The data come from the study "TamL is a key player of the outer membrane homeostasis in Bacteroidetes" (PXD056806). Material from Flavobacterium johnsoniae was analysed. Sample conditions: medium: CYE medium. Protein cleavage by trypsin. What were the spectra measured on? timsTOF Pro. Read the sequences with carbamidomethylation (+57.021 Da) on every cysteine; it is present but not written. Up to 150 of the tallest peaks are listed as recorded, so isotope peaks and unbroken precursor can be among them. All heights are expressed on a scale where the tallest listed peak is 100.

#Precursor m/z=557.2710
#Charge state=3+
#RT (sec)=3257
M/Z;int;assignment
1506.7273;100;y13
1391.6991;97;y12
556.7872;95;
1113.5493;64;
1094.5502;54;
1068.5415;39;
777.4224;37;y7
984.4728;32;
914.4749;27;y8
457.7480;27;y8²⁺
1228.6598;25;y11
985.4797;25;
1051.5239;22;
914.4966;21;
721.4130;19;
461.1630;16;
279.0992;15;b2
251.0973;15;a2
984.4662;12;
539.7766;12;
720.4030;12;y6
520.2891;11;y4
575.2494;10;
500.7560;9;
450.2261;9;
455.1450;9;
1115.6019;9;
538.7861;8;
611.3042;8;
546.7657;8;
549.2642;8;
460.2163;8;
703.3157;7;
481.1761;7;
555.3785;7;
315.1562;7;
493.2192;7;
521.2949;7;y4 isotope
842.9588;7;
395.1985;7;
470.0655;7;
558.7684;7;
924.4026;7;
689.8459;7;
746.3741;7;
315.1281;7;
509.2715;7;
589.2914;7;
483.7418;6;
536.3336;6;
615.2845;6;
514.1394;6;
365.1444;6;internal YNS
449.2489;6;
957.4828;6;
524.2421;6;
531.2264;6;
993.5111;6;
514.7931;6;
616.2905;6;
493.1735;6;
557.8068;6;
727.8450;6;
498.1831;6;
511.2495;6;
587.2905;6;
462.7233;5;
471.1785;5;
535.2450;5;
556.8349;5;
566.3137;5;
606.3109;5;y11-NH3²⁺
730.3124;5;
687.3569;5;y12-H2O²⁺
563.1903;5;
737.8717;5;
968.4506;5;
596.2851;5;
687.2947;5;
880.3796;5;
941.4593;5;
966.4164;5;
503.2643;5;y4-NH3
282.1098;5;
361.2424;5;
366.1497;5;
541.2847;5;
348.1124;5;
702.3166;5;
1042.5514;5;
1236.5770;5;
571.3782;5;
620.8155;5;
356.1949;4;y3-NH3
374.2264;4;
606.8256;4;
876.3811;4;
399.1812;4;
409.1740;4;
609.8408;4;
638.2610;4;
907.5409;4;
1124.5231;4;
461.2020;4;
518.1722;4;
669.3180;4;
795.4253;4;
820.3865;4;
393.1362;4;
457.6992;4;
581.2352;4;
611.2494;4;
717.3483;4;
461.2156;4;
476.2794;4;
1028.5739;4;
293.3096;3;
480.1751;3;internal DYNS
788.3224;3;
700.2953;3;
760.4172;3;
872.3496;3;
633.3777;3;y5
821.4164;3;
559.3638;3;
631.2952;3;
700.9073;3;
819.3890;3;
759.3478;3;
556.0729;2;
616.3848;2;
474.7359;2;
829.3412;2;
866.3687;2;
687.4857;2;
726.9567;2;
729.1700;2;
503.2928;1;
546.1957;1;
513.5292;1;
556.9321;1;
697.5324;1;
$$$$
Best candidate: YDYNSIHGSIFTPR 0.99
Mods: none | Error: +0.9 ppm | Intensity explained: 30% | Backbone bonds with an ion: 8 of 13 | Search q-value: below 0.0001 | Precursor neutral mass: 1668.791 Da | Order taken from the database: N4-I6, F11-R14